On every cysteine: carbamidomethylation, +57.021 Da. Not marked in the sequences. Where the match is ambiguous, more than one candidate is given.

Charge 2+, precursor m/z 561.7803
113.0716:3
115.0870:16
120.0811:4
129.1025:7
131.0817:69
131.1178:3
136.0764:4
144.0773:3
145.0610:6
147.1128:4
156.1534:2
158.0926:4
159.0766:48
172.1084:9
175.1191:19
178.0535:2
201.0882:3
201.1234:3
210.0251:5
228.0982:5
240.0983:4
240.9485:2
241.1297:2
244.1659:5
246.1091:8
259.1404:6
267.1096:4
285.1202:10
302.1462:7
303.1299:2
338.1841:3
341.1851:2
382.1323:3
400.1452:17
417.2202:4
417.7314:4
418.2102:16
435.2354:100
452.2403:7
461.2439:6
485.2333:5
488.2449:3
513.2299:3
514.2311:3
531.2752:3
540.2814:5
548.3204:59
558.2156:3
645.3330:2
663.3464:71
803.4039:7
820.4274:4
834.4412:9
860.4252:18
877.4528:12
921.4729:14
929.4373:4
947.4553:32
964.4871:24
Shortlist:
- SASGR[+0.9840]DIPYR	0.90
Elemental formula: C47H75N15O17
Mass error: -0.4 ppm
Bond coverage: 8 of 9
Marked peaks:
113.0716:3 (n/a)
115.0870:16 (n/a)
120.0811:4 (n/a)
129.1025:7 (n/a)
131.0817:69 (a2)
131.1178:3 (n/a)
136.0764:4 (imm(Y))
144.0773:3 (n/a)
145.0610:6 (internal-SG)
147.1128:4 (n/a)
156.1534:2 (n/a)
158.0926:4 (y1-NH3)
159.0766:48 (b2)
172.1084:9 (n/a)
175.1191:19 (y1)
178.0535:2 (n/a)
201.0882:3 (n/a)
201.1234:3 (n/a)
210.0251:5 (n/a)
228.0982:5 (b3-H2O)
240.0983:4 (n/a)
240.9485:2 (n/a)
241.1297:2 (n/a)
244.1659:5 (n/a)
246.1091:8 (b3)
259.1404:6 (n/a)
267.1096:4 (n/a)
285.1202:10 (b4-H2O)
302.1462:7 (internal-SGR[+0.9840])
303.1299:2 (b4)
338.1841:3 (y2)
341.1851:2 (n/a)
382.1323:3 (n/a)
400.1452:17 (n/a)
417.2202:4 (n/a)
417.7314:4 (n/a)
418.2102:16 (y3-NH3)
435.2354:100 (y3)
452.2403:7 (n/a)
461.2439:6 (n/a)
485.2333:5 (n/a)
488.2449:3 (n/a)
513.2299:3 (n/a)
514.2311:3 (n/a)
531.2752:3 (n/a)
540.2814:5 (n/a)
548.3204:59 (y4)
558.2156:3 (b6-NH3)
645.3330:2 (y5-H2O)
663.3464:71 (y5)
803.4039:7 (y6-NH3)
820.4274:4 (y6)
834.4412:9 (n/a)
860.4252:18 (y7-NH3)
877.4528:12 (y7)
921.4729:14 (n/a)
929.4373:4 (n/a)
947.4553:32 (y8-NH3)
964.4871:24 (y8)

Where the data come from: Proteolytic enzyme: trypsin. Setup: Q Exactive, HCD.